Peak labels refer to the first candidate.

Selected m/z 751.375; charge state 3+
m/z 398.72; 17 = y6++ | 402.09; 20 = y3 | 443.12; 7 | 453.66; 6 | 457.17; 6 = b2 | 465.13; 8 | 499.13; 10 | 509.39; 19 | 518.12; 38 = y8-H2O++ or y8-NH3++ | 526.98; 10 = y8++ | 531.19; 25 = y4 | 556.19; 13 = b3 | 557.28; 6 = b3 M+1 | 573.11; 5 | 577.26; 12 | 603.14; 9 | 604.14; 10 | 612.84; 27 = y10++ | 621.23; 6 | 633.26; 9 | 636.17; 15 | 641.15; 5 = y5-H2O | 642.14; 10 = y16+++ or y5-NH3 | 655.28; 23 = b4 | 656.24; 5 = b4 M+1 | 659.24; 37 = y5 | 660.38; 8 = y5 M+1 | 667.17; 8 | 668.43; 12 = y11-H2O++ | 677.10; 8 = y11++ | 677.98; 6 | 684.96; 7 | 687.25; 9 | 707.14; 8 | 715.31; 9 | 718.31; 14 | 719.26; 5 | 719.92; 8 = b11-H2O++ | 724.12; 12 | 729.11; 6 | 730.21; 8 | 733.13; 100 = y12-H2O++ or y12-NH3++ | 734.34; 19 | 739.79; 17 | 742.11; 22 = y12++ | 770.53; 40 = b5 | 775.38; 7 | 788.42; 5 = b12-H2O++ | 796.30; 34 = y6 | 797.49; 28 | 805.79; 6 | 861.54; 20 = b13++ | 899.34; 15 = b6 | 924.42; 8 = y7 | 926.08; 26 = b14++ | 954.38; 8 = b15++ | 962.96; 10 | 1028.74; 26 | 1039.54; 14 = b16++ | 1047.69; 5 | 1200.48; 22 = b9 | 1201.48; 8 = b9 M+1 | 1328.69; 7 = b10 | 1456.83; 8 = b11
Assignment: [TMT6plex]-VQVVDEEGDQQHQEGK[Acetyl]R
Confidence in the match: almost certain
PTMs: a TMT 6/10/11-plex tag on the N-terminus and acetylation on K16
Chemical formula: C90[13C]4H151N28[15N]O35
Theoretical neutral mass: 2251.1032 Da
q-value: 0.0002
Measured neutral mass: 2251.103 Da
Residues whose order the peaks leave open: V1-Q2, G8-D9

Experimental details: Sample organism: Homo sapiens. Cell lysates digested, acetyl-lysine peptides enriched with an antibody, TMT-10plex labelled with a pooled bridge channel, analysed by LC-MS/MS on an Orbitrap Fusion. Conditions of this sample: material: cells; health: high grade serous ovarian cancer; extract: acetyl-lysine peptide enrichment (acetylome); multiplexed conditions: cell line pairs (platinum-sensitive and resistant), carboplatin 8 h, 24 h or vehicle, plus bridge channel. The peptides result from digestion with trypsin. MS2 spectra: CID, acquired on Orbitrap Fusion. Fragment tolerance: 0.5 m/z.